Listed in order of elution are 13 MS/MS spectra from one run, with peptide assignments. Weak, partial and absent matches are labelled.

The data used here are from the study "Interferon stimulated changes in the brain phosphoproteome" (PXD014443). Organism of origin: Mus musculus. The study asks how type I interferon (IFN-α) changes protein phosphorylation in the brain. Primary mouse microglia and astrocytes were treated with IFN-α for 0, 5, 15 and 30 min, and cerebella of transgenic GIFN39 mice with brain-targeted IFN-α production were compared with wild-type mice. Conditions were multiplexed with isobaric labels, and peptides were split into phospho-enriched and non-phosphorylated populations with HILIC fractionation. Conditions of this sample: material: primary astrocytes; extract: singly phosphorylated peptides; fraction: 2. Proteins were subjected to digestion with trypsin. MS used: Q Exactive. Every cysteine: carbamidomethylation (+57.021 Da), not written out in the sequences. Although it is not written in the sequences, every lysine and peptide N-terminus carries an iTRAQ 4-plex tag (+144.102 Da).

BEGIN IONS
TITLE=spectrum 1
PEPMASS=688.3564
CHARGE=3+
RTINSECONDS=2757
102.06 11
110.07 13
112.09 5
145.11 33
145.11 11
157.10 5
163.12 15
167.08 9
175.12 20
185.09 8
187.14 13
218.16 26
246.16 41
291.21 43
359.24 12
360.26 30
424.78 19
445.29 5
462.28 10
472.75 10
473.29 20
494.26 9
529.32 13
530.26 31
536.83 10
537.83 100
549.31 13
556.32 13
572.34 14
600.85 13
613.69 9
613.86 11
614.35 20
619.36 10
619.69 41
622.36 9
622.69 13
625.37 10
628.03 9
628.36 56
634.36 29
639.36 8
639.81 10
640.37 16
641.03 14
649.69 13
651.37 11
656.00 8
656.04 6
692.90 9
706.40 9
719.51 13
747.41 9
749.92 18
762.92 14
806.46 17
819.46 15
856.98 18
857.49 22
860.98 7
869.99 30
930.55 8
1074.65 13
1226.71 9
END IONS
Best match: TLNM(ox)TTS(ph)PEEKRK
Confidence: 98%
PTMs: oxidation on M4 and phosphorylation on S7
Monoisotopic mass: 2062.0495 Da
Backbone bonds with an ion: 7 of 12
Taxon: Mus musculus
Fragment annotation:
y_1+: 291.21
y_3+: 719.51
y_3++: 360.26
y_4++: 424.78
y_6+: 1074.65
y_6++: 537.83
b_1+: 246.16
b_2+: 359.24
b_3+: 473.29
y_6-NH3++: 529.32
y_7-H3PO4++: 572.34
b_4-CH4SO+: 556.32
a_1+: 218.16
a_3+: 445.29
imm(E): 102.06
imm(R-NH3): 112.09
cleaved tag: 145.11

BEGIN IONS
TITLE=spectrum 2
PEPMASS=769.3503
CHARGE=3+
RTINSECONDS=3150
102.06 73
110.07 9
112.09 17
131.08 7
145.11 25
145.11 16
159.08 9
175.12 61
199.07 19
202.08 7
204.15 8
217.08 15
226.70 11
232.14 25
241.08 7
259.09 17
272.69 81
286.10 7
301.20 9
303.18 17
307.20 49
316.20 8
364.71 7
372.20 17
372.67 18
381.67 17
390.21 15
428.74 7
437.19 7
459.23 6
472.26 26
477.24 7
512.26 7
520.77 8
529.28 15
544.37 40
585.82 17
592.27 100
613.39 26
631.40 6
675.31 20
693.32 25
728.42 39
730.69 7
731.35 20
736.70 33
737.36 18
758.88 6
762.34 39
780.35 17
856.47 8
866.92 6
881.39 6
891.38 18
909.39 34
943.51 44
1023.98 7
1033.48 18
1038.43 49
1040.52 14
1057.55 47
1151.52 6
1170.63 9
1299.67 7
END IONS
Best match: SASSDTSEELNSQDS(ph)PKR
Confidence: 99%
PTMs: phosphorylation on S15
Monoisotopic mass: 2305.0315 Da
Backbone bonds with an ion: 12 of 17
Taxon: Mus musculus
Fragment annotation:
y_1+: 175.12
y_3+: 544.37
y_3++: 272.69
b_1+: 232.14
b_2+: 303.18
b_3+: 390.21
b_4+: 477.24
b_5+: 592.27
b_6+: 693.32
b_7+: 780.35
b_8+: 909.39
b_9+: 1038.43
b_10+: 1151.52
y_4-H3PO4+: 613.39
y_4-H3PO4++: 307.20
y_5-H3PO4+: 728.42
y_5-H3PO4++: 364.71
y_6-H3PO4+: 856.47
y_6-H3PO4++: 428.74
y_7-H3PO4+: 943.51
y_7-H3PO4++: 472.26
y_8-H3PO4+: 1057.55
y_8-H3PO4++: 529.28
y_9-H3PO4+: 1170.63
y_9-H3PO4++: 585.82
y_10-H3PO4+: 1299.67
b_3-H2O+: 372.20
b_4-H2O+: 459.23
b_6-H2O+: 675.31
b_7-H2O+: 762.34
b_8-H2O+: 891.38
a_1+: 204.15
a_8+: 881.39
precursor-H3PO4+++: 736.70
int. AS-CO: 131.08
int. AS: 159.08
int. DT-H2O: 199.07
int. NS: 202.08
int. DT: 217.08
int. EE-H2O: 241.08
int. EE: 259.09
imm(E): 102.06
imm(R-NH3): 112.09
cleaved tag: 145.11

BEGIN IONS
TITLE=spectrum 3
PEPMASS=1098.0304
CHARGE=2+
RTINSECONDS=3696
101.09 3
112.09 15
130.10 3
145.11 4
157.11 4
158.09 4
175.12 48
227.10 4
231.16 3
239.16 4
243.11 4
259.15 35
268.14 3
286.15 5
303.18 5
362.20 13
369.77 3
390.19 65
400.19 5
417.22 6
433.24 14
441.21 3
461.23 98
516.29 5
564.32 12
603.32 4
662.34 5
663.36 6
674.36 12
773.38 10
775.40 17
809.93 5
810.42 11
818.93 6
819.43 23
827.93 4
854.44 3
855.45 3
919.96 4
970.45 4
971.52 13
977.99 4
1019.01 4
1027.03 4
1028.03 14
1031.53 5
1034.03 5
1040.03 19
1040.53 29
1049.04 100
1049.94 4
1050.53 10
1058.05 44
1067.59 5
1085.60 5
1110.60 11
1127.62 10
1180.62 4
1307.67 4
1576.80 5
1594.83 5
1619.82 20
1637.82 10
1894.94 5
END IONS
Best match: NMAPSQQS(ph)PVRTASVNQR
Confidence: 98%
PTMs: phosphorylation on S8
Monoisotopic mass: 2194.0436 Da
Backbone bonds with an ion: 12 of 17
Taxon: Mus musculus
Fragment annotation:
y_1+: 175.12
y_2+: 303.18
y_3+: 417.22
y_4+: 516.29
y_5+: 603.32
y_6+: 674.36
y_7+: 775.40
y_10+: 1127.62
y_10++: 564.32
b_1+: 259.15
b_2+: 390.19
b_3+: 461.23
b_6+: 773.38
y_1-H2O+: 157.11
y_1-NH3+: 158.09
y_2-NH3+: 286.15
y_3-NH3+: 400.19
y_10-NH3+: 1110.60
y_15-H3PO4++: 818.93
y_16-H3PO4++: 854.44
y_17-H3PO4++: 919.96
b_8-H3PO4+: 970.45
a_1+: 231.16
a_2+: 362.20
a_3+: 433.24
precursor-H3PO4++: 1049.04
int. NQ: 243.11
int. PSQQ: 441.21
imm(R-NH3): 112.09
cleaved tag: 145.11

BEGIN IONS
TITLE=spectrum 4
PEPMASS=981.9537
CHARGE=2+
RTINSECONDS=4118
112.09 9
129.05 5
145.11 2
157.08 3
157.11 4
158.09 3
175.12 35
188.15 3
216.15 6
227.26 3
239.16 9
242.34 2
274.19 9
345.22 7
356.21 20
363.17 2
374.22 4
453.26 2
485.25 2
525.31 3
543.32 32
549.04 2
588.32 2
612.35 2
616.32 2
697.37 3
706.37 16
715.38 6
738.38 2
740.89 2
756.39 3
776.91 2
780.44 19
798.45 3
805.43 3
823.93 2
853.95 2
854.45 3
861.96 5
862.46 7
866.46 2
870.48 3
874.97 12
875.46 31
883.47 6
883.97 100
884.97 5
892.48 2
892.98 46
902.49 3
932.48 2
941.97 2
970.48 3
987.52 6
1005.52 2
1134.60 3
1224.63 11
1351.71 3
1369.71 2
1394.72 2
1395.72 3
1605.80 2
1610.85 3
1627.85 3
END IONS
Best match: AAS(ph)PYSQRPAS(ph)PTAVR
Confidence: 95%
PTMs: phosphorylation on S3 and phosphorylation on S11
Monoisotopic mass: 1961.8883 Da
Backbone bonds with an ion: 5 of 15
Taxon: Mus musculus
Fragment annotation:
y_1+: 175.12
y_2+: 274.19
y_3+: 345.22
y_5+: 543.32
b_1+: 216.15
y_1-H2O+: 157.11
y_1-NH3+: 158.09
y_5-H2O+: 525.31
y_6-H3PO4+: 612.35
y_8-H3PO4+: 780.44
y_13-H3PO4++: 706.37
b_3-H3PO4+: 356.21
b_4-H3PO4+: 453.26
b_5-H3PO4+: 616.32
b_8-H3PO4+: 987.52
a_1+: 188.15
imm(R-NH3): 112.09
cleaved tag: 145.11

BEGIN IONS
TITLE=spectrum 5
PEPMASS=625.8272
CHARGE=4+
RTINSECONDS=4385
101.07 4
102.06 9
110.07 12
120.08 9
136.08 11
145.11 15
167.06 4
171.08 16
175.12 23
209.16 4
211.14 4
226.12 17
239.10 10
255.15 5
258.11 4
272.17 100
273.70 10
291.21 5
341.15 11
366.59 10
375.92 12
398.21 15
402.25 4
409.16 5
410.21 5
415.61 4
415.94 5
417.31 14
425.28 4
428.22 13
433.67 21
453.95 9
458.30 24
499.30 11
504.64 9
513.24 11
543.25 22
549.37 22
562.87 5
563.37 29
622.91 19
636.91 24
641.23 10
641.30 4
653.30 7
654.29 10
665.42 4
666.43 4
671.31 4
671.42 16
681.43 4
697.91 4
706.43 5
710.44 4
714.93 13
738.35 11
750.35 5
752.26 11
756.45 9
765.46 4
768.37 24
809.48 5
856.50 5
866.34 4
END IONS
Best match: KPEKPLFSSTSPQDSS(ph)PR
Confidence: 95%
PTMs: phosphorylation on S16
Monoisotopic mass: 2499.2736 Da
Backbone bonds with an ion: 9 of 17
Fragment annotation:
y_1+: 175.12
y_2+: 272.17
y_5+: 641.23
y_7+: 866.34
y_7++: 433.67
b_1+: 417.31
b_1++: 209.16
b_4++: 458.30
b_6++: 563.37
b_6+++: 375.92
b_7++: 636.91
b_8+++: 453.95
y_2-NH3+: 255.15
y_4-H3PO4+: 428.22
y_5-H3PO4+: 543.25
y_6-H3PO4+: 671.31
y_6-NH3+: 752.26
y_7-H3PO4+: 768.37
b_8-H2O++: 671.42
b_9-H2O++: 714.93
b_10-H2O++: 765.46
int. PL: 211.14
int. PQ: 226.12
int. PQD: 341.15
int. EK: 402.25
int. PEK: 499.30
imm(Q): 101.07
imm(E): 102.06
imm(F): 120.08
cleaved tag: 145.11

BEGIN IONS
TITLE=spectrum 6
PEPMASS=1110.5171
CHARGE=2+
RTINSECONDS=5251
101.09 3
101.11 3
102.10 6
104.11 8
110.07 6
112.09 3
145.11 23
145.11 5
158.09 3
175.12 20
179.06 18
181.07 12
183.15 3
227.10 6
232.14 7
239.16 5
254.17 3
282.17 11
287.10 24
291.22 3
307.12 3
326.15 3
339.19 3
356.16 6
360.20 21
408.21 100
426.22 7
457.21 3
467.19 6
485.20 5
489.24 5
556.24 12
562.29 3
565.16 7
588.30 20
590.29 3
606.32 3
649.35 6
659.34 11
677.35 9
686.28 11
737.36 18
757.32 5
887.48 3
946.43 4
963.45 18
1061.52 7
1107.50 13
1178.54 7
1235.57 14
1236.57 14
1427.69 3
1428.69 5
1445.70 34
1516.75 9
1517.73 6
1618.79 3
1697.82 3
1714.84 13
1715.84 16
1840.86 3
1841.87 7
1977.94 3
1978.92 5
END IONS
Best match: HGS(ph)PTAPIGAGSPEFTEQGR
Confidence: 98%
PTMs: phosphorylation on S3
Monoisotopic mass: 2219.0130 Da
Backbone bonds with an ion: 15 of 19
Taxon: Mus musculus
Fragment annotation:
y_1+: 175.12
y_2+: 232.14
y_3+: 360.20
y_4+: 489.24
y_5+: 590.29
y_6+: 737.36
y_8+: 963.45
y_10+: 1107.50
y_11+: 1178.54
y_12+: 1235.57
y_14+: 1445.70
y_15+: 1516.75
y_17+: 1714.84
b_1+: 282.17
b_2+: 339.19
y_1-NH3+: 158.09
y_8-NH3+: 946.43
y_14-H2O+: 1427.69
y_14-NH3+: 1428.69
y_17-NH3+: 1697.82
b_3-H3PO4+: 408.21
b_5-H3PO4+: 606.32
b_5-H2O+: 686.28
b_6-H3PO4+: 677.35
b_6-H2O+: 757.32
b_8-H3PO4+: 887.48
a_1+: 254.17
precursor-H3PO4++: 1061.52
int. PE: 227.10
imm(H): 110.07
imm(R-NH3): 112.09
cleaved tag: 145.11
y_12+ iso1: 1236.57
y_17+ iso1: 1715.84

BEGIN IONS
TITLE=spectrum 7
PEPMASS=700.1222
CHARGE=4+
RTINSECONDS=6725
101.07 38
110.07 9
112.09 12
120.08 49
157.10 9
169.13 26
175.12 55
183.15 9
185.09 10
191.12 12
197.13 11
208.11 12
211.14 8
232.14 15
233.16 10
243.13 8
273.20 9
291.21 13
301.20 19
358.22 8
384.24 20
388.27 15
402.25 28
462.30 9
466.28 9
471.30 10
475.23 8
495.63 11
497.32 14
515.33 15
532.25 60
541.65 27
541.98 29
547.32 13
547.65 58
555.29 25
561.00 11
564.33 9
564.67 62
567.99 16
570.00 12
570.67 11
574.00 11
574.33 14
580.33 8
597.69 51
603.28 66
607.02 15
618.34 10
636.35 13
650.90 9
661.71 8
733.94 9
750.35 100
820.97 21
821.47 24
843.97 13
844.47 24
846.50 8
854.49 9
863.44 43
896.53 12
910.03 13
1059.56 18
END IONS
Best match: GVTIPYRPKPS(ph)SSPVIFAGGQDR
Confidence: 60%
Other candidates: GVTIPYRPKPSSS(ph)PVIFAGGQDR - 30%; GVTIPYRPKPSS(ph)SPVIFAGGQDR - 10%
Taxon: Mus musculus
Fragment annotation for the first candidate:
y_1+: 175.12
y_4+: 475.23
y_5+: 532.25
y_6+: 603.28
y_7+: 750.35
y_8+: 863.44
y_10+: 1059.56
b_2+: 301.20
b_3+: 402.25
b_4+: 515.33
b_7++: 466.28
b_9++: 650.90
b_3-H2O+: 384.24
b_4-H2O+: 497.32
b_11-H3PO4++: 733.94
b_13-H3PO4++: 820.97
a_2+: 273.20
int. SP-CO: 157.10
int. PV-CO: 169.13
int. IP-CO: 183.15
int. SP: 185.09
int. PV: 197.13
int. IP: 211.14
imm(Q): 101.07
imm(R-NH3): 112.09
imm(F): 120.08
b_13-H3PO4++ iso1: 821.47

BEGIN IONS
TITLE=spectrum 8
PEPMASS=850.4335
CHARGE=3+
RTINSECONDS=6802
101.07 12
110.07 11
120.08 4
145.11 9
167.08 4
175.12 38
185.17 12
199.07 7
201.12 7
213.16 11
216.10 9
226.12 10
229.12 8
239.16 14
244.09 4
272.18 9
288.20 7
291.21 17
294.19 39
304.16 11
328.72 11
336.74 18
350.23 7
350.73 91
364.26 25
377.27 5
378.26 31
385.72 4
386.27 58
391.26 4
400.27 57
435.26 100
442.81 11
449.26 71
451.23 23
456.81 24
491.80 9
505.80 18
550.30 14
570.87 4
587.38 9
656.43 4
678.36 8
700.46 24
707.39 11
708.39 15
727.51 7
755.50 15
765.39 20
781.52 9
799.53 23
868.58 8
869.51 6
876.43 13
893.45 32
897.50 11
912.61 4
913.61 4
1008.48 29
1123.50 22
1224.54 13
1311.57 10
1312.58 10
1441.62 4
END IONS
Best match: KTS(ph)LVIVESTDDQSQVFER
Confidence: 90%
Other candidates: KT(ph)SLVIVESTDDQSQVFER - 10%
PTMs: phosphorylation on S3
Monoisotopic mass: 2548.2665 Da
Backbone bonds with an ion: 14 of 18
Taxon: Mus musculus
Fragment annotation for the first candidate:
y_1+: 175.12
y_2+: 304.16
y_3+: 451.23
y_3++: 226.12
y_4+: 550.30
y_5+: 678.36
y_6+: 765.39
y_7+: 893.45
y_8+: 1008.48
y_9+: 1123.50
y_10+: 1224.54
y_11+: 1311.57
y_15++: 876.43
b_5+: 897.50
b_5++: 449.26
b_6++: 505.80
b_3-H3PO4+: 587.38
b_3-H3PO4++: 294.19
b_4-H3PO4+: 700.46
b_4-H3PO4++: 350.73
b_5-H3PO4+: 799.53
b_5-H3PO4++: 400.27
b_6-H3PO4+: 912.61
b_6-H3PO4++: 456.81
b_8-H3PO4++: 570.87
a_5+: 869.51
int. LV-CO: 185.17
int. VE-CO: 201.12
int. LV: 213.16
int. QS: 216.10
int. VE: 229.12
int. DQ: 244.09
imm(Q): 101.07
imm(F): 120.08
cleaved tag: 145.11
b_6-H3PO4+ iso1: 913.61
y_11+ iso1: 1312.58

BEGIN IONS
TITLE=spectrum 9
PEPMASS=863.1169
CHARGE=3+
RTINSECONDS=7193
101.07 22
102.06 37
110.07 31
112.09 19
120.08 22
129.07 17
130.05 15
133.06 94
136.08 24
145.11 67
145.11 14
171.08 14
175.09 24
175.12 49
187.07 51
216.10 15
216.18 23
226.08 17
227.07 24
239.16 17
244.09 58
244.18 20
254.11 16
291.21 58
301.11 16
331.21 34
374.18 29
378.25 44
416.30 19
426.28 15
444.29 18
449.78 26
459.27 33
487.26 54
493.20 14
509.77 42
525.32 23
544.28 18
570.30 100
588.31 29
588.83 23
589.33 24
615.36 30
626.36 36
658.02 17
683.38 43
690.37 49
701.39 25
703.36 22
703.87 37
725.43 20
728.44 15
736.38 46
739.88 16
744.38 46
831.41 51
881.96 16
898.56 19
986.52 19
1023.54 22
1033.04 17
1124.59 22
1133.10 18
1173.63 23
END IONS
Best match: VSIGNITLS(ph)PAVSRHSPVQMNR
Confidence: 45%
Other candidates: VSIGNIT(ph)LSPAVSRHSPVQMNR - 40%; anything else - 15%
Taxon: Mus musculus
Fragment annotation for the first candidate:
y_1+: 175.12
y_6+: 744.38
y_7+: 831.41
y_13++: 739.88
b_1+: 244.18
b_2+: 331.21
b_3+: 444.29
b_5+: 615.36
b_6+: 728.44
y_19-H3PO4++: 1023.54
b_3-H2O+: 426.28
a_1+: 216.18
a_3+: 416.30
imm(Q): 101.07
imm(H): 110.07
imm(R-NH3): 112.09
cleaved tag: 145.11

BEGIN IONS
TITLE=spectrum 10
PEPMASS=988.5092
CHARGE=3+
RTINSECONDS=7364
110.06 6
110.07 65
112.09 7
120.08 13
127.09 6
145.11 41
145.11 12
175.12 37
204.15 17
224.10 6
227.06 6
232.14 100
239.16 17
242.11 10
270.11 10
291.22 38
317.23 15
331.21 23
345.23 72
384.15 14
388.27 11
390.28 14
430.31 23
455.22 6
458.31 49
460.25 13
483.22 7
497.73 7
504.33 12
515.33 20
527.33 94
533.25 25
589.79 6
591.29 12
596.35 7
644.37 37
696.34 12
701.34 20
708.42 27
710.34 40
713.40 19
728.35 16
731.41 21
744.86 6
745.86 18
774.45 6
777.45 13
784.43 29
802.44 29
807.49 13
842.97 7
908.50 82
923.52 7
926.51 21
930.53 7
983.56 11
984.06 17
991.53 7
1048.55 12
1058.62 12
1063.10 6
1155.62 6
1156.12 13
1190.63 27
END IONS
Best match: SLLGESAPALHLNKGT(ph)PSQS(ph)PVVGR
Confidence: 95%
PTMs: phosphorylation on T16 and phosphorylation on S20
Monoisotopic mass: 2962.4922 Da
Backbone bonds with an ion: 10 of 24
Taxon: Mus musculus
Fragment annotation:
y_1+: 175.12
y_3+: 331.21
y_5+: 527.33
b_1+: 232.14
b_2+: 345.23
b_3+: 458.31
b_4+: 515.33
b_5+: 644.37
b_6+: 731.41
b_7+: 802.44
y_6-H3PO4+: 596.35
y_9-H3PO4+: 908.50
b_6-H2O+: 713.40
b_7-H2O+: 784.43
b_16-H3PO4++: 930.53
a_1+: 204.15
a_2+: 317.23
a_3+: 430.31
a_7+: 774.45
imm(H): 110.07
imm(R-NH3): 112.09
cleaved tag: 145.11

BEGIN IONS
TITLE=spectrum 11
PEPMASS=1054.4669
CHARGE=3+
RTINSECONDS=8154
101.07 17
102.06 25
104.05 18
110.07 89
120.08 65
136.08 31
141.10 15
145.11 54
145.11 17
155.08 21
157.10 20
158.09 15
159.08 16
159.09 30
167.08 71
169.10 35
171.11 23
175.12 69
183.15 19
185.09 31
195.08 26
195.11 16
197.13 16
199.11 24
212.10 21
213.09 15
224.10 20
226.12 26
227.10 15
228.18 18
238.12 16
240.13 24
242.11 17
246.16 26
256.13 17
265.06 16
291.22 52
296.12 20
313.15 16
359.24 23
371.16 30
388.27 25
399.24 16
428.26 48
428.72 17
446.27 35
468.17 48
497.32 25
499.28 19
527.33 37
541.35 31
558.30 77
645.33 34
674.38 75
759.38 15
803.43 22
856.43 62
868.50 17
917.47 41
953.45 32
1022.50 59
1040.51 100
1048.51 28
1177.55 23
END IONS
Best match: TISIDENMEPS(ph)PTGDFYPSPNSPAAGSR
Confidence: 55%
Other candidates: TISIDENMEPSPTGDFYPS(ph)PNSPAAGSR - 25%; TISIDENMEPSPTGDFY(ph)PSPNSPAAGSR - 10%; TISIDENMEPSPT(ph)GDFYPSPNSPAAGSR - 5%
Fragment annotation for the first candidate:
y_1+: 175.12
y_6+: 558.30
y_7+: 645.33
y_8+: 759.38
y_9+: 856.43
y_9++: 428.72
y_11+: 1040.51
b_1+: 246.16
b_2+: 359.24
b_3+: 446.27
b_5+: 674.38
b_6+: 803.43
b_7+: 917.47
b_8+: 1048.51
b_9+: 1177.55
y_1-NH3+: 158.09
y_11-H2O+: 1022.50
b_3-H2O+: 428.26
b_4-H2O+: 541.35
int. PA-CO: 141.10
int. PS-CO: 157.10
int. TG: 159.08
int. PS-H2O: 167.08
int. PA: 169.10
int. PT-CO: 171.11
int. PS: 185.09
int. PT: 199.11
int. PN: 212.10
int. EP: 227.10
int. PTG-H2O: 238.12
int. PAA: 240.13
int. PTG: 256.13
int. PS(ph): 265.06
int. PTGD: 371.16
imm(E): 102.06
imm(M): 104.05
imm(F): 120.08
imm(Y): 136.08
cleaved tag: 145.11

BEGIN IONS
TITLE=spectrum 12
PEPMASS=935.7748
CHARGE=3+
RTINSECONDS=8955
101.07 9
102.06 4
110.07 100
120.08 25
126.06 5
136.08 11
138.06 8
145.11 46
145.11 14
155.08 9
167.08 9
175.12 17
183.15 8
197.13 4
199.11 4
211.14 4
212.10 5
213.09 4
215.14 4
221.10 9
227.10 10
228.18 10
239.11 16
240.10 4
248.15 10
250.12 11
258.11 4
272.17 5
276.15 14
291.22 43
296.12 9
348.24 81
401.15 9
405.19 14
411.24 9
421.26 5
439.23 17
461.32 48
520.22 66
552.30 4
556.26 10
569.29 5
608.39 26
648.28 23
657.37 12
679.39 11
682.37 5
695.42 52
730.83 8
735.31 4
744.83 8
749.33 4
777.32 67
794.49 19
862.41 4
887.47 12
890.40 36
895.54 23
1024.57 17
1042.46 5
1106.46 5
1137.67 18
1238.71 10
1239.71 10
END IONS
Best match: MEDQELM(ox)S(ph)PEHTLETVSFLGK
Confidence: 98%
PTMs: oxidation on M7 and phosphorylation on S8
Monoisotopic mass: 2804.2893 Da
Backbone bonds with an ion: 16 of 20
Taxon: Mus musculus
Fragment annotation:
y_1+: 291.22
y_2+: 348.24
y_3+: 461.32
y_4+: 608.39
y_5+: 695.42
y_6+: 794.49
y_7+: 895.54
y_8+: 1024.57
y_9+: 1137.67
y_10+: 1238.71
b_1+: 276.15
b_2+: 405.19
b_3+: 520.22
b_4+: 648.28
b_5+: 777.32
b_6+: 890.40
y_11-H2O++: 679.39
b_8-H3PO4+: 1106.46
b_11-H3PO4++: 735.31
a_1+: 248.15
a_5+: 749.33
a_6+: 862.41
int. TL-H2O: 197.13
int. PE-CO: 199.11
int. TL: 215.14
int. HT-H2O: 221.10
int. PE: 227.10
int. HT: 239.11
int. QE-H2O: 240.10
int. QE: 258.11
imm(Q): 101.07
imm(E): 102.06
imm(H): 110.07
imm(F): 120.08
cleaved tag: 145.11
y_10+ iso1: 1239.71

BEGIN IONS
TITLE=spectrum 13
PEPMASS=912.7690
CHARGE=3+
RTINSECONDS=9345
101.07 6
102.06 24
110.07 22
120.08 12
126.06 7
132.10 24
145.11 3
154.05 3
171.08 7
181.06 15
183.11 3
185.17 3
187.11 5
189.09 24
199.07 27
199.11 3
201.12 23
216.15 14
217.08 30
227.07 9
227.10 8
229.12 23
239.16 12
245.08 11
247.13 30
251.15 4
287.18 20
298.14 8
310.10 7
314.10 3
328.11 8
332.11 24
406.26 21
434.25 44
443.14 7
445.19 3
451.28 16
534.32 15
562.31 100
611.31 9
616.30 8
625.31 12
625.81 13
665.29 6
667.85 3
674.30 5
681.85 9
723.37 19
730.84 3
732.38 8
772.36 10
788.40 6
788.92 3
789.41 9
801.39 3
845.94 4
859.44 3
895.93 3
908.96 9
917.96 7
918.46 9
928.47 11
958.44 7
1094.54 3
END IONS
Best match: AAFQPEAS(ph)PSHLTLNSGLVESEDL
Confidence: 90%
Other candidates: AAFQPEASPS(ph)HLTLNSGLVESEDL - 5%
PTMs: phosphorylation on S8
Monoisotopic mass: 2735.2813 Da
Backbone bonds with an ion: 10 of 23
Taxon: Mus musculus
Fragment annotation for the first candidate:
y_1+: 132.10
y_2+: 247.13
b_1+: 216.15
b_2+: 287.18
b_3+: 434.25
b_4+: 562.31
b_6+: 788.40
b_7+: 859.44
b_11++: 674.30
b_12++: 730.84
y_2-H2O+: 229.12
y_4-H2O+: 445.19
b_8-H3PO4+: 928.47
b_11-H3PO4++: 625.31
b_11-H2O++: 665.29
b_12-H3PO4++: 681.85
b_13-H3PO4++: 732.38
b_13-H2O++: 772.36
b_14-H3PO4++: 788.92
b_15-H3PO4++: 845.94
b_17-H3PO4++: 917.96
b_17-NH3++: 958.44
a_3+: 406.26
a_4+: 534.32
int. ES-CO: 189.09
int. ES-H2O: 199.07
int. PE-CO: 199.11
int. ES: 217.08
int. ED-H2O: 227.07
int. PE: 227.10
int. ED: 245.08
int. HL: 251.15
int. PEA: 298.14
int. SED-H2O: 314.10
int. SED: 332.11
imm(Q): 101.07
imm(E): 102.06
imm(H): 110.07
imm(F): 120.08
cleaved tag: 145.11
b_11-H3PO4++ iso1: 625.81
b_17-H3PO4++ iso1: 918.46